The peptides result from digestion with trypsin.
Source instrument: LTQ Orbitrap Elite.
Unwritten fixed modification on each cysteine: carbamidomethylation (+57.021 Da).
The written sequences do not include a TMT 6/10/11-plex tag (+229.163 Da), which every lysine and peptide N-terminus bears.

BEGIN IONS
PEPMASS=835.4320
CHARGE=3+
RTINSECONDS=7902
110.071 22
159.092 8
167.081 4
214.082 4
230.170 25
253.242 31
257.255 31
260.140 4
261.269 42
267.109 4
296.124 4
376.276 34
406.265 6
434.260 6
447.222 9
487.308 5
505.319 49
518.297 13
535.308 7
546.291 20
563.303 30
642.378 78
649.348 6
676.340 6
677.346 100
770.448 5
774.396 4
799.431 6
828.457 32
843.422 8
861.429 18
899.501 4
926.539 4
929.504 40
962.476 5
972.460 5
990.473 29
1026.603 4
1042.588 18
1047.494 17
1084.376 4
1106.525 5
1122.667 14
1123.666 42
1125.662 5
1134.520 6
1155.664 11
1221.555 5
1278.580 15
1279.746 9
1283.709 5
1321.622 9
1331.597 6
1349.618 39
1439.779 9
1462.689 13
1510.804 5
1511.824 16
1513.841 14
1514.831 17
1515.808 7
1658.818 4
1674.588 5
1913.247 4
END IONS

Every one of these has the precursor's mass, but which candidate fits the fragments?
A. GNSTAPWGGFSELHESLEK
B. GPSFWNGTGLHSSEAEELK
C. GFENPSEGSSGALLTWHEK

Which one? C, GFENPSEGSSGALLTWHEK. Number of matched b and y ions: 2 for A, 1 for B and 19 for C.

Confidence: near certain, 99%
Fragment ions:
y1	376.28
y2	505.32
y3	642.38
y4	828.46
y5	929.50
y6	1042.59
y7	1155.66
b2	434.26
b3	563.30
b4	677.35
b5	774.40
b6	861.43
b7	990.47
b8	1047.49
b9	1134.52
b10	1221.56
b11	1278.58
b12	1349.62
b13	1462.69
y2-H2O	487.31
y11-H2O	1439.78
b6-H2O	843.42
b7-H2O	972.46
b12-H2O	1331.60
b15-H2O	1658.82
a2	406.27
a3	535.31
a4	649.35
a7	962.48
a9	1106.53
a12	1321.62
HE internal	267.11
immonium H	110.07
immonium W	159.09
intact tag	230.17